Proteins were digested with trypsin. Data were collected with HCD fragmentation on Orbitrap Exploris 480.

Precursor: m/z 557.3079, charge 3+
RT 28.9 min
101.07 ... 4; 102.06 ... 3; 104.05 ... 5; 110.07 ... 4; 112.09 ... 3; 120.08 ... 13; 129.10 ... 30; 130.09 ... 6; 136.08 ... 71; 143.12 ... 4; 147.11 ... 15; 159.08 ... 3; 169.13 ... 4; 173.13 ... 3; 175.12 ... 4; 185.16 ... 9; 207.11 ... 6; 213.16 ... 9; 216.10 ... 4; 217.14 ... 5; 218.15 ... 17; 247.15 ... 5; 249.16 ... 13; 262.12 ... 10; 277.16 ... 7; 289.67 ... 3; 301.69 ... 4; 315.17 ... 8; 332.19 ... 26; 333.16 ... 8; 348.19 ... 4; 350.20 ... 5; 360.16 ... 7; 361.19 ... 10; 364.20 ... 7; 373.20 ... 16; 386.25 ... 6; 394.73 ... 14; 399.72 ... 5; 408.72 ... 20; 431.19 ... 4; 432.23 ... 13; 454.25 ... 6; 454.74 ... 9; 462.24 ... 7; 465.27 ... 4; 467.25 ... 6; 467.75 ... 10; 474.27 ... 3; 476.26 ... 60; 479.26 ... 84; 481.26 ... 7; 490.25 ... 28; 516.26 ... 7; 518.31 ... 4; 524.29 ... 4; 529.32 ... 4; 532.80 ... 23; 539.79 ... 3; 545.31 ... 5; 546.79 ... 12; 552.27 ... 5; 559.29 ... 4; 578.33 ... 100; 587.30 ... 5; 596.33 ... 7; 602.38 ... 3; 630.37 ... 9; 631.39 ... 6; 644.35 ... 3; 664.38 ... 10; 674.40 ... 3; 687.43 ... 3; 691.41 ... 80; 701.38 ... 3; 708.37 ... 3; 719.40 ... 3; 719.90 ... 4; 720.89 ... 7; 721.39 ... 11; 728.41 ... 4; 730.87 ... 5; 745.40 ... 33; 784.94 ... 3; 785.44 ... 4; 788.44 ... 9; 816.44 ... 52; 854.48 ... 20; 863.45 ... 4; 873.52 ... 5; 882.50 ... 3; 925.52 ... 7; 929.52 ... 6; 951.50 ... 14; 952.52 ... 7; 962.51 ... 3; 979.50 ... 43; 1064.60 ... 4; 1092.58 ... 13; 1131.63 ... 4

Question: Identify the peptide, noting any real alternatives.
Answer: TKRPFDAYLVFNAK
Conf.: 99%

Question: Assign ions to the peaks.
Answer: 147.11 is y1; 218.15 is y2; 332.19 is y3; 479.26 is y4; 578.33 is y5; 289.67 is y5++; 691.41 is y6; 854.48 is y7; 925.52 is y8; 720.89 is y12++; 784.94 is y13++; 386.25 is b3; 630.37 is b5; 745.40 is b6; 373.20 is b6++; 816.44 is b7; 408.72 is b7++; 979.50 is b8; 490.25 is b8++; 1092.58 is b9; 546.79 is b9++; 596.33 is b10++; 129.10 is y1-H2O; 130.09 is y1-NH3; 315.17 is y3-NH3; 462.24 is y4-NH3; 364.20 is b6-H2O++; 399.72 is b7-H2O++; 602.38 is a5; 788.44 is a7; 951.50 is a8; 185.16 is internal-LV-CO; 213.16 is internal-LV; 247.15 is internal-VF; 249.16 is internal-YL-CO; 262.12 is internal-FN; 277.16 is internal-YL; 333.16 is internal-FNA; 348.19 is internal-AYL; 360.16 is internal-PFD; 431.19 is internal-PFDA; 432.23 is internal-VFNA; 474.27 is internal-LVFN; 112.09 is imm(R-NH3); 120.08 is imm(F); 136.08 is imm(Y); 721.39 is y12++ isotope; 785.44 is y13++ isotope

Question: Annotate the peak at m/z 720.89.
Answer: For m/z 720.89, the assignment is y12++: the last 12 residues (RPFDAYLVFNAK), charge 2+.

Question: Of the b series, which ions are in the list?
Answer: b3, b5, b6, b7, b8, b9 and b10.

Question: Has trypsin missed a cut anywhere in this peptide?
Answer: Missed cleavage count: 1; located after K2.